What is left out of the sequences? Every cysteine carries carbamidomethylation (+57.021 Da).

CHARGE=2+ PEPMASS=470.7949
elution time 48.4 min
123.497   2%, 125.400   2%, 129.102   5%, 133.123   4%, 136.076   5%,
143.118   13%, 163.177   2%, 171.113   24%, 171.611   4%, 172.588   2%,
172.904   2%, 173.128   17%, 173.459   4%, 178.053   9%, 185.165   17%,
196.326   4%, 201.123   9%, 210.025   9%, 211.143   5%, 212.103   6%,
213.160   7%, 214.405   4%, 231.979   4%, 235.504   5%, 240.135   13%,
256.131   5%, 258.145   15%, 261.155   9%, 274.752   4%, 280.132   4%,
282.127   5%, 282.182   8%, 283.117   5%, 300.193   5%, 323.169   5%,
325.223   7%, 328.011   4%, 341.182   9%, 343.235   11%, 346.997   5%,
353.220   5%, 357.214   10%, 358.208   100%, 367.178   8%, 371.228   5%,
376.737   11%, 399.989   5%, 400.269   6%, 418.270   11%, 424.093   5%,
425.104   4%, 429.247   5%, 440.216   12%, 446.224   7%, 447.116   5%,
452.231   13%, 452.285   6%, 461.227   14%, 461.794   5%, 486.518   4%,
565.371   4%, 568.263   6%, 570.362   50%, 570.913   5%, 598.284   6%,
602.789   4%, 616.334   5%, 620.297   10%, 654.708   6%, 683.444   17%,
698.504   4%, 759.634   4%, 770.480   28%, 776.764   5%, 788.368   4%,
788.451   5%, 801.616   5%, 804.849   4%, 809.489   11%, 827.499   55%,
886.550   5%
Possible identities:
- LGSLVLPNK, probability 0.99
Modified residues: none | Elemental formula: C43H77N11O12 | Calculated monoisotopic mass: 939.5753 Da | Explained intensity: 63% | Bond coverage: 6 of 8 | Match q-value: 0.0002 | Species: Dehalococcoides mccartyi | Measured neutral mass: 939.575 Da | Order not fixed by the main ion series: V5-L6, N8-K9
Fragment matches: 129.102: y1-H2O, 143.118: a2, 171.113: b2, 173.128: internal-SL-CO, 185.165: internal-LV-CO, 201.123: internal-SL, 211.143: internal-LP, 212.103: internal-PN, 213.160: internal-LV, 240.135: b3-H2O, 258.145: b3, 261.155: y2, 282.182: internal-SLV-H2O, 300.193: internal-SLV, 341.182: y3-NH3, 343.235: a4, 353.220: b4-H2O, 357.214: internal-GSLV, 358.208: y3, 371.228: b4, 376.737: y7-H2O^2, 452.285: b5-H2O, 461.794: precursor-H2O^2, 565.371: b6-H2O, 570.362: y5, 683.444: y6, 770.480: y7, 809.489: y8-H2O, 827.499: y8

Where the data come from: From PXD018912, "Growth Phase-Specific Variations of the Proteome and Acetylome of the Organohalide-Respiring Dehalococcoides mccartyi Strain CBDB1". Derived from Dehalococcoides mccartyi CBDB1. Sample conditions: strain: CBDB1; material: cells; medium: carbonate-buffered synthetic medium with acetate, hydrogen and 1,2,3-trichlorobenzene. Digestion: trypsin.